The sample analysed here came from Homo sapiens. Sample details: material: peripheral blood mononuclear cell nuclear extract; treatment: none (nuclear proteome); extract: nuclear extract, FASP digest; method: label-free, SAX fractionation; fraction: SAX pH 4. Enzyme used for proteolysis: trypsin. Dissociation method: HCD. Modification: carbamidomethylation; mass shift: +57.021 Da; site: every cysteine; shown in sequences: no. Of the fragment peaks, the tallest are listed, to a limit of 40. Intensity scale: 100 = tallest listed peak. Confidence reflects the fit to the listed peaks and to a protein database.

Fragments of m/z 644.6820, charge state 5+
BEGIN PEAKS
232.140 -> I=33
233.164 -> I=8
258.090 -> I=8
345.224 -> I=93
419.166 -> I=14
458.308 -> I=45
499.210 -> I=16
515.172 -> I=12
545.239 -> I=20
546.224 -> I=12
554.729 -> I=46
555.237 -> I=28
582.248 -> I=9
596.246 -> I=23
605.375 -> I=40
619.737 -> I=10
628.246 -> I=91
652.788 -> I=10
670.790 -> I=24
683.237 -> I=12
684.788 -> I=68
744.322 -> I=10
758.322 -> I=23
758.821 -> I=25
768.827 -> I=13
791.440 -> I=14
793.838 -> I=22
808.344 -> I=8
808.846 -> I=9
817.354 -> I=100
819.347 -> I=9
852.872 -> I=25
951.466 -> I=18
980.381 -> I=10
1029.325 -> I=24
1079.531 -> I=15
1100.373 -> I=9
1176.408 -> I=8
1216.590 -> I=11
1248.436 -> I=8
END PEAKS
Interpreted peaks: y2 = 232.140; y3 = 345.224; y4 = 458.308; y5 = 605.375; y7 = 791.440; y8 = 951.466; y9 = 1079.531; y10 = 1216.590; y12(2+) = 768.827; y13(2+) = 817.354; y13(3+) = 545.239; y14(2+) = 852.872; b8(2+) = 554.729; b9(2+) = 628.246; b9(3+) = 419.166; b10(2+) = 684.788; b11(2+) = 758.322; b12(2+) = 793.838; y13-H2O(2+) = 808.344; y13-NH3(2+) = 808.846; b9-NH3(2+) = 619.737; internal PC = 258.090; internal PCCHQ = 683.237; b11(2+) isotope = 758.821
Assignment: KYCEHDFQM[Oxidation]LFAPCCHQCGEFIIGR
ID confidence: 99%
Other candidates: nothing close
Modified residues: oxidation on M9
Monoisotopic mass: 3218.3653 Da
Mass error: +2.6 ppm
Matched intensity: 78%
Cleavages seen: 14 of 24
Protein's organism: Homo sapiens